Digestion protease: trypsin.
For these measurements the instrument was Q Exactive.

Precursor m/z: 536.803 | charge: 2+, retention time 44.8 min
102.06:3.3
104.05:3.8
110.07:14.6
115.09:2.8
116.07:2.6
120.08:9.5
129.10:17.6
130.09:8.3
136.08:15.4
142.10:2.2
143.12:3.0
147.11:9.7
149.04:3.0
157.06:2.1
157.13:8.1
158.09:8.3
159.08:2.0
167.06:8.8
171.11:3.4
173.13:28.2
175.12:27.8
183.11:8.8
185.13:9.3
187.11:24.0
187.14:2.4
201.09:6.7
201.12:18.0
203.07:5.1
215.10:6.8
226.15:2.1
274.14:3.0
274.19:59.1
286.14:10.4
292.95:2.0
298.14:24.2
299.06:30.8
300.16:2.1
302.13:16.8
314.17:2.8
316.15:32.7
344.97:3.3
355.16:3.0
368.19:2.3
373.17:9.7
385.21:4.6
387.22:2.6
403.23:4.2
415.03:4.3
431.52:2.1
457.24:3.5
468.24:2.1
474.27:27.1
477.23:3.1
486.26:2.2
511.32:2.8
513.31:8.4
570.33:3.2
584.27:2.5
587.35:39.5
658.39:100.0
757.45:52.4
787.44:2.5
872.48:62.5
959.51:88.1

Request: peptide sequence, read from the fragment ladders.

The precursor ion (m/z 536.803, charge 2+) has a neutral mass of 1071.591 Da.

In the y series, reading runs from the C-terminus and begins at water plus a proton (19.018):
y1 175.12: +156.10 = R
y2 274.19: +99.07 = V
y3 403.23: +129.04 = E
y4 474.27: +71.04 = A
y5 587.35: +113.08 = L/I
y6 658.39: +71.04 = A
y7 757.45: +99.06 = V
y8 872.48: +115.03 = D
y9 959.51: +87.03 = S
How far from the last y ion to MH+? 113.09 = L/I

Reading the b ions from the N-terminus, with a proton (1.007) as the start:
b2 201.12: +200.11 = maybe L/I + S, or T + V; order not shown
b3 316.15: +115.03 = D
b5 486.26: +170.11 = maybe A + V, or G + L/I; order not shown

It matches ISDVALAEVR, which is 1071.592 Da by calculation. Note that the steps do not separate L from I.

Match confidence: confident, 99%
Explained peaks: 175.12 = y1 | 274.19 = y2 | 403.23 = y3 | 474.27 = y4 | 587.35 = y5 | 658.39 = y6 | 757.45 = y7 | 872.48 = y8 | 959.51 = y9 | 201.12 = b2 | 316.15 = b3 | 486.26 = b5 | 158.09 = y1-NH3 | 457.24 = y4-NH3 | 570.33 = y5-NH3 | 183.11 = b2-H2O | 298.14 = b3-H2O | 173.13 = a2 | 143.12 = int VA-CO | 157.13 = int AL-CO | 171.11 = int VA | 185.13 = int AL | 187.11 = int DV-CO | 201.09 = int AE | 203.07 = int SD | 215.10 = int DV | 286.14 = int DVA | 300.16 = int AEV | 302.13 = int SDV | 314.17 = int LAE | 373.17 = int SDVA | 385.21 = int ALAE | 102.06 = imm(E)